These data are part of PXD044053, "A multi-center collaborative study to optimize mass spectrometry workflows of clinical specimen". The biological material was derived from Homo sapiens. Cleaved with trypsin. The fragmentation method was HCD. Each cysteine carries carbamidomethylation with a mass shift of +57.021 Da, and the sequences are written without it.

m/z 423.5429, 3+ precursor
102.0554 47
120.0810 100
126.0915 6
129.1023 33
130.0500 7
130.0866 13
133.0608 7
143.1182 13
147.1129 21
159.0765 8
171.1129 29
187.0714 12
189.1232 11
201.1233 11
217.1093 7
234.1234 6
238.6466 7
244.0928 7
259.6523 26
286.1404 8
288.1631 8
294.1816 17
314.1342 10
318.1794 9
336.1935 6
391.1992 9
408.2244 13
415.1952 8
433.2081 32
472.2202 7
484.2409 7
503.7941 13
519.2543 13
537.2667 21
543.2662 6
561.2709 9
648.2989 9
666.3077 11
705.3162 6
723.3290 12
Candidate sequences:
1) (+42.01)-FKDLGEENFK, probability 80%
2) FK(+42.01)DLGEENFK, probability 5%
From protein: Albumin (ALB, P02768); Residues: 35-44; Observed mass: 1267.607 Da
Fragment annotation, assuming the first: 102.06 (imm E), 120.08 (imm F), 129.10 (y1-H2O), 130.09 (y1-NH3), 143.12 (int. LG-CO), 147.11 (y1), 159.08 (int. GE-CO), 171.11 (int. LG), 187.07 (int. GE), 217.11 (b3 2+), 244.09 (int. EN), 286.14 (int. DLG), 294.18 (y2), 318.18 (b2), 391.20 (y3-NH3), 408.22 (y3), 415.20 (b3-H2O), 433.21 (b3), 519.25 (y4-H2O), 537.27 (y4), 648.30 (y5-H2O), 666.31 (y5), 705.32 (y6-H2O), 723.33 (y6)